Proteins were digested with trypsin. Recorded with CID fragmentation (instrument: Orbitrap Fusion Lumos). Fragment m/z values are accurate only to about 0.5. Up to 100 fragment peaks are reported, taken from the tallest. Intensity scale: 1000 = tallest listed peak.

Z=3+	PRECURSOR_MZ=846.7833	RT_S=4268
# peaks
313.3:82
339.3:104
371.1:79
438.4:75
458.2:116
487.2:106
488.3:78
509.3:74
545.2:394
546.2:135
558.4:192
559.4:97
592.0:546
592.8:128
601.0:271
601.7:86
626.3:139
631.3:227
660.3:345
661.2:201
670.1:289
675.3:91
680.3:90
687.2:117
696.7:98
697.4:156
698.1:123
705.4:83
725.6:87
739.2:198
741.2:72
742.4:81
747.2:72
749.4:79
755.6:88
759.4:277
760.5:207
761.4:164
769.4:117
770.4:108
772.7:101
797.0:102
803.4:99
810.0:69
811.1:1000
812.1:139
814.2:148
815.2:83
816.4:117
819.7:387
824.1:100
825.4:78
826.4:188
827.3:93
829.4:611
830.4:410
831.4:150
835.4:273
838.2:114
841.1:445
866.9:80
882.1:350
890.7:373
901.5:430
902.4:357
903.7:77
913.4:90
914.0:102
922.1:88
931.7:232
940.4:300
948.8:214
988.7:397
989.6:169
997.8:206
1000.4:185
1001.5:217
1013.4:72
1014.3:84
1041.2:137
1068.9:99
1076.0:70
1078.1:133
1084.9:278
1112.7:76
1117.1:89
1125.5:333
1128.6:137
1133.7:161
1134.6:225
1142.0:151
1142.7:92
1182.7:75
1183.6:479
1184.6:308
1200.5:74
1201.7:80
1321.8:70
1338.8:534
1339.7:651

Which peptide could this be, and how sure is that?
QQQEEAEK[TMT6plex]PLQVAAVDSSVPR (prob. 99%)

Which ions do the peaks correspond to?
371.1	y3
458.2	y4
545.2	y5
546.2	y5 13C
601.0	b8^2
660.3	y6
670.1	y13^2
759.4	y7
819.7	b12^2
825.4	b7-18
830.4	y8
831.4	y8 13C
841.1	precursor-18^3
890.7	b14^2
901.5	y9
940.4	b15^2
948.8	y16^2
988.7	b16-18^2
997.8	b16^2
1000.4	y10
1041.2	b17^2
1128.6	y11
1134.6	b19^2
1182.7	b20^2
1200.5	b8
1338.8	y13